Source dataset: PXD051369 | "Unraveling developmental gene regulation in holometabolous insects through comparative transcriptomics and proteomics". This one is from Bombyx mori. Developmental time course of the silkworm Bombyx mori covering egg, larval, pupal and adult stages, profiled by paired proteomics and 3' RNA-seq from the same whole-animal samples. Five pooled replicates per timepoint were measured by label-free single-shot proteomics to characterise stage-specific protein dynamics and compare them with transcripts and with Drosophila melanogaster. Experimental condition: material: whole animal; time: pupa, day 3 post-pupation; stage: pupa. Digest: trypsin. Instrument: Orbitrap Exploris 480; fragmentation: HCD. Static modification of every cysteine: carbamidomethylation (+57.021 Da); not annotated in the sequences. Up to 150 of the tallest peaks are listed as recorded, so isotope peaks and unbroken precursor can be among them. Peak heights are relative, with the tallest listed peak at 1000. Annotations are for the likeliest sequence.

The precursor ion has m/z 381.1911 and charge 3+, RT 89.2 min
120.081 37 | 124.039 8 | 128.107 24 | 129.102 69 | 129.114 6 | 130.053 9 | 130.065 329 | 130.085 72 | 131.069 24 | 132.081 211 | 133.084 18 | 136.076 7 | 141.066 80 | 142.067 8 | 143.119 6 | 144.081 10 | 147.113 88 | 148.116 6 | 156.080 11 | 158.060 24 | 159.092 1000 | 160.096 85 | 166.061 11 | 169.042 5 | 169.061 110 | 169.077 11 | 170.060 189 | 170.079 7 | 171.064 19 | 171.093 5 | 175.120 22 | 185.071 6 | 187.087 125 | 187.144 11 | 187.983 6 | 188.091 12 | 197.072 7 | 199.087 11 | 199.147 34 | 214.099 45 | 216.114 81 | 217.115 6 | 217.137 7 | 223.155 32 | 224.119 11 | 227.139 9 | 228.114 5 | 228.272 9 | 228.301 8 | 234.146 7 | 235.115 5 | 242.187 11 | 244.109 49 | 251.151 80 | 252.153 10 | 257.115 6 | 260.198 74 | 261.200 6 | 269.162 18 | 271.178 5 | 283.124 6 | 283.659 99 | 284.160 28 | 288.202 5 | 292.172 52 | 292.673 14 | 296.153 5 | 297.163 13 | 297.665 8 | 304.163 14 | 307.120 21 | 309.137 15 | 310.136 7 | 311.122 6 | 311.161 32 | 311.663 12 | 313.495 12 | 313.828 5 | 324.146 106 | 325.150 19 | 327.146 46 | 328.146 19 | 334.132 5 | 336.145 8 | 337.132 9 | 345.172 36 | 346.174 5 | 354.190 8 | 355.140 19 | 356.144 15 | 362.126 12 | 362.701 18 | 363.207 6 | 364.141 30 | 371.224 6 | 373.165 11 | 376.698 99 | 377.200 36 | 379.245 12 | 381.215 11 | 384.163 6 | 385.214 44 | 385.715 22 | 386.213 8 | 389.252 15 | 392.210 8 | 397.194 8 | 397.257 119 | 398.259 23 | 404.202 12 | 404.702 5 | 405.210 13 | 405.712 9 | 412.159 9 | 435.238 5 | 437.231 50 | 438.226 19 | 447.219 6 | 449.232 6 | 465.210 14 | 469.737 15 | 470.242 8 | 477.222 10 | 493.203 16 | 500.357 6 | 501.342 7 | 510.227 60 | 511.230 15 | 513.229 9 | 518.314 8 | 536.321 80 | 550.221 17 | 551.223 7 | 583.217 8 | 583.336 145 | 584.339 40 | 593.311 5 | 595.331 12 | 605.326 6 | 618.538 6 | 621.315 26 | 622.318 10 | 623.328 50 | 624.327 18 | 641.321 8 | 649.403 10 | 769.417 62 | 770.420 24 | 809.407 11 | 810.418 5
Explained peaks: 147.113 y1+ | 260.198 y2+ | 397.257 y3+ | 583.336 y4+ | 292.172 y4++ | 769.417 y5+ | 385.214 y5++ | 129.102 y1-H2O+ | 130.085 y1-NH3+ | 242.187 y2-H2O+ | 379.245 y3-H2O+ | 283.659 y4-NH3++ | 376.698 y5-NH3++ | 469.737 y6-NH3++ | 169.061 b2-H2O+ | 355.140 b3-H2O+ | 216.114 int. GW-CO | 223.155 int. HL-CO | 244.109 int. GW | 251.151 int. HL | 296.153 int. WH-CO | 324.146 int. WH | 345.172 int. WW-CO | 373.165 int. WW | 437.231 int. WHL | 510.227 int. WWH | 159.092 Imm-W | 148.116 y1+ M+1 | 160.096 Imm-W M+1 | 217.115 int. GW-CO M+1 | 252.153 int. HL M+1 | 261.200 y2+ M+1 | 284.160 y4-NH3++ M+1 | 292.673 y4++ M+1 | 325.150 int. WH M+1 | 346.174 int. WW-CO M+1 | 377.200 y5-NH3++ M+1 | 385.715 y5++ M+1 | 386.213 y5++ M+2 | 398.259 y3+ M+1 | 470.242 y6-NH3++ M+1 | 511.230 int. WWH M+1 | 584.339 y4+ M+1 | 770.420 y5+ M+1
Suggested sequence: EGWWWHLK 99%
Formula: C58H72N14O11
Calculated monoisotopic mass: 1140.5505 Da
Precursor error: +0.8 ppm
Bond coverage: 5 of 7
Precursor neutral mass: 1140.551 Da
Order not shown by the fragments: E1-W3